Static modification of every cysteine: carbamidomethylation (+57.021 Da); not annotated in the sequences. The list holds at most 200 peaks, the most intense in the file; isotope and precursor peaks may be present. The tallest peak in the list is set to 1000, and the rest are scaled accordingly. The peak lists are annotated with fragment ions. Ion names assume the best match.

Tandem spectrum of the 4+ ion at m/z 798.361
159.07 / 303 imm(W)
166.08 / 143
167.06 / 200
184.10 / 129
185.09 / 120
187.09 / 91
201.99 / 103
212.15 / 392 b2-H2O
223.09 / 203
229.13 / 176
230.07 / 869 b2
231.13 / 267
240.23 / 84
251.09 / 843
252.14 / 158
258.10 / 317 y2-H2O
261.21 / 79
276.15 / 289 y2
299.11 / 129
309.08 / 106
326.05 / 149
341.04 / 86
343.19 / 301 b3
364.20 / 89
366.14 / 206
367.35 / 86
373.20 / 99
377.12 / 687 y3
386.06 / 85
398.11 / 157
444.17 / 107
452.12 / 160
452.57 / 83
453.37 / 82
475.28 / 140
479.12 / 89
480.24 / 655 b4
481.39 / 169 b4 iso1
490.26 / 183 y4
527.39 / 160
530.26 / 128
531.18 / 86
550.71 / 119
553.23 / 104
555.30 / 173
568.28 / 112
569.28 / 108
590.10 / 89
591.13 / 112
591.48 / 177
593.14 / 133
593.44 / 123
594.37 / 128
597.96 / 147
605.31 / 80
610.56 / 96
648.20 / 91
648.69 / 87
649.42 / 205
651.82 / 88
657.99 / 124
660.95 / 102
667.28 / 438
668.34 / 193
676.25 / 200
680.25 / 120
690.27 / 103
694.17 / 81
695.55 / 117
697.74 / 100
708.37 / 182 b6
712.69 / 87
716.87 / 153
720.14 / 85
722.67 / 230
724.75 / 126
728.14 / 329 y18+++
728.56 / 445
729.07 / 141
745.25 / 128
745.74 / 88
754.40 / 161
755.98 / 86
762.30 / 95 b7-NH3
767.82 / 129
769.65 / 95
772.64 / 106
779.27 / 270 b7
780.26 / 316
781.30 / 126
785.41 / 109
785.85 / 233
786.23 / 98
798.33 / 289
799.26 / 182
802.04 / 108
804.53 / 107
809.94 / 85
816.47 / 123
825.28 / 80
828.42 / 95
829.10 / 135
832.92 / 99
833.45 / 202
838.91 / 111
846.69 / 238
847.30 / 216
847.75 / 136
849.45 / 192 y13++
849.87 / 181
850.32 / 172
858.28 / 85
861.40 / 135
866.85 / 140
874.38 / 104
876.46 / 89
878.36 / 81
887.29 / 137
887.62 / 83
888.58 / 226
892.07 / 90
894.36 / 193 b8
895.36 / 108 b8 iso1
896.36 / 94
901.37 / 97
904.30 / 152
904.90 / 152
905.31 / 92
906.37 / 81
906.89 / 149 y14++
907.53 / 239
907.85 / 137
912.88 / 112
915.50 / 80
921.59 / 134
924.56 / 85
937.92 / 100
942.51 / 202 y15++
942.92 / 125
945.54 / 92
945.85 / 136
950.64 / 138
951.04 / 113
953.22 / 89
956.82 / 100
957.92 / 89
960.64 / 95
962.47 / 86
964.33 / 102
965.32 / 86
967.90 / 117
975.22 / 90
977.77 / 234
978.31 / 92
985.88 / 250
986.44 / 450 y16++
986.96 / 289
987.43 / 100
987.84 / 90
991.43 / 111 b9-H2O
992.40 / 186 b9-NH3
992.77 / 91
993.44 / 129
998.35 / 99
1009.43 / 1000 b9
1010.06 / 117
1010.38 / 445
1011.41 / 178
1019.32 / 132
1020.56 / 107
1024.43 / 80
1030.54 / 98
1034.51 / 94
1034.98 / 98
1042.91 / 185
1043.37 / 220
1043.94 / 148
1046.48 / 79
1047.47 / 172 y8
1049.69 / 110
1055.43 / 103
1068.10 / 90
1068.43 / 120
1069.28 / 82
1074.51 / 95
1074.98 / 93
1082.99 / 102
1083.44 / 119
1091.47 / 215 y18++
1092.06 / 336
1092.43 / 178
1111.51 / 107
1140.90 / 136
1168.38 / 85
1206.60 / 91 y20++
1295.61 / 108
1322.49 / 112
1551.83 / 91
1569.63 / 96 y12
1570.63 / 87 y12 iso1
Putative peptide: NDIHLDADDPNSADKHRNDCPNWITEK, 0.99
PTMs: only the fixed ones
Chemical formula: C132H200N42O49S
Intensity explained: 26%
Backbone bonds with an ion: 16 of 26
Protein match: Protein SCAF11 (SCAF11, Q99590)
Organism: Homo sapiens
Measured neutral mass: 3189.415 Da

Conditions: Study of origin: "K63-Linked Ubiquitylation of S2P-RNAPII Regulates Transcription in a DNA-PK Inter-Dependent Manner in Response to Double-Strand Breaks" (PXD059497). Sample origin: Homo sapiens. The sample: strain: U2OS; material: cell lysate immunoprecipitate; treatment: neocarzinostatin; time: 2 h; antibody: S2P-RNAPII; extract: immunoprecipitation, on-bead digestion. enzyme=trypsin. Acquisition: HCD on Orbitrap Fusion Lumos. Expect fragment mass errors of up to 0.5 m/z.